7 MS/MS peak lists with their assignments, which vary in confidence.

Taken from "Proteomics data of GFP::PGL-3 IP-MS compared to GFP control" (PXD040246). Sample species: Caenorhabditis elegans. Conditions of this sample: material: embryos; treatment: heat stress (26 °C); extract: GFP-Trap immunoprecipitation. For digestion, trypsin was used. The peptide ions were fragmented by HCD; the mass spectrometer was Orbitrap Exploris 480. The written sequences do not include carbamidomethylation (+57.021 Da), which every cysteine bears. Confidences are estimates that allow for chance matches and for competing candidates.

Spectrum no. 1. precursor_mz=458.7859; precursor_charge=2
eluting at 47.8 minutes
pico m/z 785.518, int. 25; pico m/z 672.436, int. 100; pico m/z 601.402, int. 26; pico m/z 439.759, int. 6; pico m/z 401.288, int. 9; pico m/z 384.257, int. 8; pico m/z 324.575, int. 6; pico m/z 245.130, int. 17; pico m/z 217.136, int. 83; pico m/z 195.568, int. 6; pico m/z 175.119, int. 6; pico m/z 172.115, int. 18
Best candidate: MLASLLIR (90%)
Mods: none
Elemental formula: C41H77N11O10S
Explained intensity: 88%
Taxon: Caenorhabditis elegans
Peak identities: {"175.119": "y1", "401.288": "y3", "601.402": "y5", "672.436": "y6", "785.518": "y7", "245.130": "b2", "384.257": "y3-NH3", "217.136": "a2"}

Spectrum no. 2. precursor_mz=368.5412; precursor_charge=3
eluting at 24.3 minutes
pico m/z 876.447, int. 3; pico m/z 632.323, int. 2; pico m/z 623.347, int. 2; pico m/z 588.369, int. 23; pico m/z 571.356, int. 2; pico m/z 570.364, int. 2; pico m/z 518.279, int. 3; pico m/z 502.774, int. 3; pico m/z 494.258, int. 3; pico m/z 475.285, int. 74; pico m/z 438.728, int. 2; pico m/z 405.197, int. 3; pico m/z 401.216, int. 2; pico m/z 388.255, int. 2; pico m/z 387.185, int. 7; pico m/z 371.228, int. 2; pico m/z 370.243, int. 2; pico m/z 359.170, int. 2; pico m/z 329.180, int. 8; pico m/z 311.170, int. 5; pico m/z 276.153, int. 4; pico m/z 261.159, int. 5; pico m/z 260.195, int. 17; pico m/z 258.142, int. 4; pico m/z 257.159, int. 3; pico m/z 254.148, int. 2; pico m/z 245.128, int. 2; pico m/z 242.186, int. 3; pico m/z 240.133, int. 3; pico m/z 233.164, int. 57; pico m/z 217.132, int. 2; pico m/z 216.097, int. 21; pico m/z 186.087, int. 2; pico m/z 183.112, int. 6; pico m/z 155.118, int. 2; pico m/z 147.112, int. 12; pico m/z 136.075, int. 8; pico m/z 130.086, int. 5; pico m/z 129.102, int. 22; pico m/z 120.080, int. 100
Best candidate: VKPFNIEEK (99%)
Mods: none
Elemental formula: C51H82N12O15
Explained intensity: 41%
Taxon: Caenorhabditis elegans
Peak identities: {"147.112": "y1", "276.153": "y2", "405.197": "y3", "518.279": "y4", "632.323": "y5", "876.447": "y7", "438.728": "y7++", "502.774": "y8++", "129.102": "y1-H2O", "130.086": "y1-NH3", "258.142": "y2-H2O", "387.185": "y3-H2O", "494.258": "y8-NH3++", "359.170": "PFN internal", "120.080": "imm F"}

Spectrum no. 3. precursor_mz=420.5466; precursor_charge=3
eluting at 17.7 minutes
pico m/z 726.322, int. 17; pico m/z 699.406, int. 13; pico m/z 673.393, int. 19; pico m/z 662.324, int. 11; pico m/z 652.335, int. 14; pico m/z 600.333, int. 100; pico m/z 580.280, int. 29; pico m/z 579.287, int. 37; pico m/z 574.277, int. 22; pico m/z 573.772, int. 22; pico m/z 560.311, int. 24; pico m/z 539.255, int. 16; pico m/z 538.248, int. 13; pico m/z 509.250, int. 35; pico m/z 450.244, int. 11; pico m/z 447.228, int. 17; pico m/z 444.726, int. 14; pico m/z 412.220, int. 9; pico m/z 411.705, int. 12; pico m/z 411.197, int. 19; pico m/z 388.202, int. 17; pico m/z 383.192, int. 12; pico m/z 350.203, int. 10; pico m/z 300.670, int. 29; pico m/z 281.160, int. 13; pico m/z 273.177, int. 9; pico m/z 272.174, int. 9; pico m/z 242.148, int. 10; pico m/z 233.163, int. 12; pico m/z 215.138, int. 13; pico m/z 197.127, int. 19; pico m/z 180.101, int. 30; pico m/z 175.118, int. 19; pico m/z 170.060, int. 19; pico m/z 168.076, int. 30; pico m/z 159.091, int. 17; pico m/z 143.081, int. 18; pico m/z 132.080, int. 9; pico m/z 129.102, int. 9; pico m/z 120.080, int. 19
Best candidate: LEEVEVDRDR (80%)
Peak identities: {"175.118": "y1", "444.726": "y7++", "509.250": "y8++", "573.772": "y9++", "215.138": "a2", "574.277": "y9++ isotope"}

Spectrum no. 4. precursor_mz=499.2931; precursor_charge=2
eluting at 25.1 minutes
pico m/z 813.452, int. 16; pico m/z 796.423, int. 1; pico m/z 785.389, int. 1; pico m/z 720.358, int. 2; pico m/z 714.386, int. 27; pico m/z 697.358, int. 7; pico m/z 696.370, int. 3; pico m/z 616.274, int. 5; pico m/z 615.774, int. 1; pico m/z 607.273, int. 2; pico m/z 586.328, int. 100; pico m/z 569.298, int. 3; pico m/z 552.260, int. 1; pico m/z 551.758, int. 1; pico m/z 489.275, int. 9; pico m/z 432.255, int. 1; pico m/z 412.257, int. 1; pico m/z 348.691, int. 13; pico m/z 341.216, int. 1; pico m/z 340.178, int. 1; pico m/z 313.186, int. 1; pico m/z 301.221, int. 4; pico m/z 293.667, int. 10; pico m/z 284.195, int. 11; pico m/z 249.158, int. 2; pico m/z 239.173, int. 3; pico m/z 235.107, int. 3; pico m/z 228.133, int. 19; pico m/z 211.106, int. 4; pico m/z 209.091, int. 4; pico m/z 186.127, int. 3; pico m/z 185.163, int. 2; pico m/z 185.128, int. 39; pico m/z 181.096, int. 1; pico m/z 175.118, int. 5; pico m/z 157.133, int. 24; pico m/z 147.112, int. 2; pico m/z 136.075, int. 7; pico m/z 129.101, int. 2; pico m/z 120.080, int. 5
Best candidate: not identified

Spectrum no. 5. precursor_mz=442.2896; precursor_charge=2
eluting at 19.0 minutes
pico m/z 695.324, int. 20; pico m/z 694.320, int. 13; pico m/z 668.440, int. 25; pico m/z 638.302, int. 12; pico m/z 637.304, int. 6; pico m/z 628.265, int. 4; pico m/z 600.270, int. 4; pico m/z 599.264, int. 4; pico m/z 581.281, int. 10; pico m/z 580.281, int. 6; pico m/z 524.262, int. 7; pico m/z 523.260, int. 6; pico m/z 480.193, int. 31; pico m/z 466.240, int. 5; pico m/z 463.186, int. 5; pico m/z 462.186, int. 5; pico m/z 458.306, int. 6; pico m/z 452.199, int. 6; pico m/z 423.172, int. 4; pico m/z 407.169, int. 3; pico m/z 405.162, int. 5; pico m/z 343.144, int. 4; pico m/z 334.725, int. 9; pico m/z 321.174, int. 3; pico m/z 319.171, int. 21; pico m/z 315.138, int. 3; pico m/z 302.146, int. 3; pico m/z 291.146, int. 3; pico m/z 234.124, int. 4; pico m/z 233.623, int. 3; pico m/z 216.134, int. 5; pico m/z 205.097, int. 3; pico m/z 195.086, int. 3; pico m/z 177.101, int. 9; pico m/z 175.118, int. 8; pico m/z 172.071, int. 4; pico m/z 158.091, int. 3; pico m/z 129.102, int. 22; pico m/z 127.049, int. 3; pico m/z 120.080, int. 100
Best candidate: no peptide assigned

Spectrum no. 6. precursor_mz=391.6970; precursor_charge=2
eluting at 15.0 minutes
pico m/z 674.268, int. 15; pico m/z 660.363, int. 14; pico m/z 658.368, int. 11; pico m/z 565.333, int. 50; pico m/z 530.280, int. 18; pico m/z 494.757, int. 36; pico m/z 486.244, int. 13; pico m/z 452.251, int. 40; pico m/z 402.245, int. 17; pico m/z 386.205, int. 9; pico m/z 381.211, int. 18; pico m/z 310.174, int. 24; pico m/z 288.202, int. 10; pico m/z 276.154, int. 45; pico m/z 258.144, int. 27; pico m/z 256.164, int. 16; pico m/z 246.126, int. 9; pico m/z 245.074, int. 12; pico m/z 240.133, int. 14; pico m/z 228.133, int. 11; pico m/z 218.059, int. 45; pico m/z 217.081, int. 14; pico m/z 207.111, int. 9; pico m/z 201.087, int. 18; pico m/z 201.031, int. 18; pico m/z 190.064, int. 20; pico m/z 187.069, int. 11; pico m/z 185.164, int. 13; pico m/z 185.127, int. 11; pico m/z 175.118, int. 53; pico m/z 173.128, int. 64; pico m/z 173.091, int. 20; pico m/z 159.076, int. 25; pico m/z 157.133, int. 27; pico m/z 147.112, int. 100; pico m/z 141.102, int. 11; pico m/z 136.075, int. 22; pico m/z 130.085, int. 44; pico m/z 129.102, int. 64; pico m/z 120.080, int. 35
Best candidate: GCIAAYK (95%)
Mods: only the fixed ones
Elemental formula: C34H55N9O10S
Explained intensity: 43%
Taxon: Caenorhabditis elegans
Peak identities: {"147.112": "y1", "310.174": "y2", "381.211": "y3", "452.251": "y4", "565.333": "y5", "218.059": "b2", "129.102": "y1-H2O", "130.085": "y1-NH3", "190.064": "a2", "256.164": "IAA internal", "136.075": "imm Y"}

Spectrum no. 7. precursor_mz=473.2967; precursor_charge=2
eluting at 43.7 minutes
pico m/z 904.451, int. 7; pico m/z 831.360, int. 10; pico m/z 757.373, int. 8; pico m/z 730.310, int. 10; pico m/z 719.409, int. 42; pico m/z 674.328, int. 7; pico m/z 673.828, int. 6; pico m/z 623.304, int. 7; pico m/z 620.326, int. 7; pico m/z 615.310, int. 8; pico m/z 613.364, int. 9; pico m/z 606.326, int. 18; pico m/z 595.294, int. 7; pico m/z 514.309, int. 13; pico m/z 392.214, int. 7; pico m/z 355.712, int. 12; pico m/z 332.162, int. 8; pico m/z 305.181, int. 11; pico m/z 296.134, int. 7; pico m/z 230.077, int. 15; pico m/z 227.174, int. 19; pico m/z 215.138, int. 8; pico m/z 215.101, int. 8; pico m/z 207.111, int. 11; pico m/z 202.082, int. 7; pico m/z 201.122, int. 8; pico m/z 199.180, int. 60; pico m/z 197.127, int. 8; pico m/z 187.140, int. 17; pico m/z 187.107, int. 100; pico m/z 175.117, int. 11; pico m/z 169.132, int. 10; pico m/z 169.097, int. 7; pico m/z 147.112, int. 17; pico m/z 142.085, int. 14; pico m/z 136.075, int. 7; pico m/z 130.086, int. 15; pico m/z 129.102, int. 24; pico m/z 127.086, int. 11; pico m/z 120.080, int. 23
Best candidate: LIISMLQK (50%)
Peak identities: {"147.112": "y1", "606.326": "y5", "719.409": "y6", "227.174": "b2", "129.102": "y1-H2O", "130.086": "y1-NH3", "199.180": "a2", "332.162": "ISM internal"}